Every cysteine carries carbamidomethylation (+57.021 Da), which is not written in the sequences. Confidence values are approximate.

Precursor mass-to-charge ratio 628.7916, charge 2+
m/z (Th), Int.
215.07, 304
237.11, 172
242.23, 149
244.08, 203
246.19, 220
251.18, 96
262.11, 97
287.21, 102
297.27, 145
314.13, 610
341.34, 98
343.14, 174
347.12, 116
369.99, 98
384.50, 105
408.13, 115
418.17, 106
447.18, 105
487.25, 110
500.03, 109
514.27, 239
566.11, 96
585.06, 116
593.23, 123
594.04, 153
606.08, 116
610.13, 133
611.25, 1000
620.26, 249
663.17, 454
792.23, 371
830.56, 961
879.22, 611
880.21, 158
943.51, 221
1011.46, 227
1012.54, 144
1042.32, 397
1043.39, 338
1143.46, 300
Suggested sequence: ITYSEGSTAGDR 0.99
Modified residues: none
Molecular formula: C51H81N15O22
Mass error: +0.5 ppm
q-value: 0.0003
Taxon: Bacillus subtilis
Precursor neutral mass: 1255.569 Da
Labelled peaks: 215.07 b2, 347.12 y3, 418.17 y4, 447.18 b4-H2O, 566.11 a5, 594.04 b5, 606.08 y6, 663.17 y7, 792.23 y8, 879.22 y9, 880.21 y9 M+1, 1042.32 y10, 1143.46 y11

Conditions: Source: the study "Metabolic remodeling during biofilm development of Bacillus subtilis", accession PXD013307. The sample was sourced from Bacillus subtilis subsp. subtilis NCIB 3610 = ATCC 6051 = DSM 10. Recorded for this sample: strain: NCIB 3610; material: pellicle biofilm cells; time: 28 h. The proteins were cleaved with trypsin. Fragmentation mode: HCD. Fragment tolerance: 0.5 m/z.